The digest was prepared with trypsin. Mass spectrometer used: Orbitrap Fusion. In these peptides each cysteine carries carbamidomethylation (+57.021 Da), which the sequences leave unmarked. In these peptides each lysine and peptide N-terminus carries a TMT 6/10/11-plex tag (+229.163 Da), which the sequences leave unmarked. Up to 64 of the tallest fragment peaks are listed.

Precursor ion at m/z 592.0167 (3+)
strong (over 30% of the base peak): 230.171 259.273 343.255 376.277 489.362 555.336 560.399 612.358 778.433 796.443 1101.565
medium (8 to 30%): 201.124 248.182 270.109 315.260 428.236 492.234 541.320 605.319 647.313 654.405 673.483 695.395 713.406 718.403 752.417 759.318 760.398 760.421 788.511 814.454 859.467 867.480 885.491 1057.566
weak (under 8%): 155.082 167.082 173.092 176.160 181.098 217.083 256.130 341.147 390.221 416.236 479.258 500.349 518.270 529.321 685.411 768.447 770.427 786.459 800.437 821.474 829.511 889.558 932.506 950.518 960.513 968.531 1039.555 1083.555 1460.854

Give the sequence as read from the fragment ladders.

The precursor is at m/z 592.0167, its charge is 3+, and its neutral mass is 1773.028 Da.

y series (read from the C-terminus; start 19.018, water plus a proton):
y1 376.277: +357.259 = K(+229.16)
y2 489.362: +113.085 = L/I
y3 560.399: +71.037 = A
y4 673.483: +113.084 = L/I
y5 788.511: +115.028 = D
y6 889.558: +101.047 = T
MH+ minus the last y ion: 884.48 = a stretch of undetermined residues

From the N-terminus, the b series, with one proton (1.007) as its origin:
b1 343.255: +342.248 = L/I with the terminal +229.16
b3 555.336: +212.081 = possibly D + P
b4 612.358: +57.022 = G
b5 713.406: +101.048 = T
b6 814.454: +101.048 = T
b7 885.491: +71.037 = A
b9 1101.565: +216.074 = possibly D + T, or E + S

Together the steps give L[212.081 Da]GTTATDLALK, with each open stretch written as its mass. L = Leu or Ile.

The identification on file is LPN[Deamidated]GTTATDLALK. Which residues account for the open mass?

212.081 = PN[Deamidated] (calculated 212.080)
Whole peptide: calculated 1773.029 Da, measured 1773.028.

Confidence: high, 98%
Explained peaks: {"155.082": "internal TA-H2O", "173.092": "internal TA", "217.083": "internal TD", "230.171": "tag ion", "270.109": "internal PN[Deamidated]G", "315.260": "a1", "343.255": "b1", "376.277": "y1", "489.362": "y2", "555.336": "b3", "560.399": "y3", "612.358": "b4", "673.483": "y4", "685.411": "a5", "695.395": "b5-H2O", "713.406": "b5", "786.459": "a6", "788.511": "y5", "796.443": "b6-H2O", "814.454": "b6", "867.480": "b7-H2O", "885.491": "b7", "889.558": "y6", "968.531": "b8-H2O", "1083.555": "b9-H2O", "1101.565": "b9"}